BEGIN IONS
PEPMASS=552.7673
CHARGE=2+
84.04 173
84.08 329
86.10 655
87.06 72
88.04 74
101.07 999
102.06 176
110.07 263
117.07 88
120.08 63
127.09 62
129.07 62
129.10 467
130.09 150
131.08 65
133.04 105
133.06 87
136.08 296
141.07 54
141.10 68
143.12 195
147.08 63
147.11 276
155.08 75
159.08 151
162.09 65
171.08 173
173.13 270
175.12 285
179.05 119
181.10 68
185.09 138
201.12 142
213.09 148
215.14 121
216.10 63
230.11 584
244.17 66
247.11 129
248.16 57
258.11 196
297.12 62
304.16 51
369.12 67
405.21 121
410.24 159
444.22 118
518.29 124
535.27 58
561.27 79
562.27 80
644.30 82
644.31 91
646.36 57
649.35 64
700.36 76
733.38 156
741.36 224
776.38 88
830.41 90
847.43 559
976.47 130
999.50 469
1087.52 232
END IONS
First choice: [Carbamidomethyl]-AENSQLTER 0.80
Ions assigned: 84.04 imm E-H2O, 86.10 imm L/I, 87.06 imm N, 101.07 a1, 102.06 imm E, 129.07 b1, 175.12 y1, 230.11 a2, 258.11 b2, 304.16 y2, 405.21 y3, 518.29 y4, 646.36 y5, 733.38 y6, 847.43 y7, 976.47 y8

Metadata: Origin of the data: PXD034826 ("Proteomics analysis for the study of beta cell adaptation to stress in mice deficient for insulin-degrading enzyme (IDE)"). The sample derives from Mus musculus. Islets (~100 per mouse) lysed in RIPA, ethanol-precipitated, reduced/alkylated (TCEP/CAA), trypsin digested; nanoLC on 50 cm C18 column, 180 min gradient, Q Exactive Plus, top-10 data-dependent HCD, triplicate injections. Sample conditions: strain: NOD; material: pancreatic islets. Proteolysis: trypsin. Peaks come from MaxQuant's processed lists, in which most multiply charged fragments are given as 1+.